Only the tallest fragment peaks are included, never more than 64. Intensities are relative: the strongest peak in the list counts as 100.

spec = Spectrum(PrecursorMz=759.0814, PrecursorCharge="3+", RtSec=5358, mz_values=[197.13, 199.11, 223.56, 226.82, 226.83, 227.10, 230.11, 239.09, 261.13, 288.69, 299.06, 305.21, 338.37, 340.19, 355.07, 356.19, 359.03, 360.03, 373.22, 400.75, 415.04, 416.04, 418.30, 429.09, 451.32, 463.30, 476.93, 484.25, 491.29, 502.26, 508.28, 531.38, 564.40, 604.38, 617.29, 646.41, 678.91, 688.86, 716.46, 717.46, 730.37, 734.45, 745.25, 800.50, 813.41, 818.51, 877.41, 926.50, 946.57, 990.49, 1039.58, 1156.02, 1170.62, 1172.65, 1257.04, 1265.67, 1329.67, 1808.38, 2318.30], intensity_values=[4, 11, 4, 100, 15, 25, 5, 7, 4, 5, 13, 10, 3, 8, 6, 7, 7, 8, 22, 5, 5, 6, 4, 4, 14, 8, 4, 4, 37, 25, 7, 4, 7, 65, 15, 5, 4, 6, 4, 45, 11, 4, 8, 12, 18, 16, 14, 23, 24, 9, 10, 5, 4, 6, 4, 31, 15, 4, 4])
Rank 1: (tmtpro)-WLLTQPEILM(ox)LDEPTR [0.99]
Formula: C97[13C]7H168N22[15N]2O30S
Intensity explained: 63%
Cleavages seen: 12 of 15
Precursor neutral mass: 2274.222 Da
Order not shown by the fragments: P6-E7, P14-R16
Ion assignments:
mz,ion
373.22,y3
502.26,y4
617.29,y5
730.37,y6
877.41,y7
990.49,y8
1329.67,y11
491.29,b1
604.38,b2
717.46,b3
818.51,b4
946.57,b5
1172.65,b7
356.19,y3-17
484.25,y4-18
813.41,y7-64
926.50,y8-64
1039.58,y9-64
1265.67,y11-64
800.50,b4-18
463.30,a1
199.11,PT internal
227.10,PE internal
230.11,TQ internal
261.13,LM(ox) internal
340.19,PEI internal
305.21,cleaved tag

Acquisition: The proteins were cleaved with trypsin. Instrument = Orbitrap Fusion Lumos.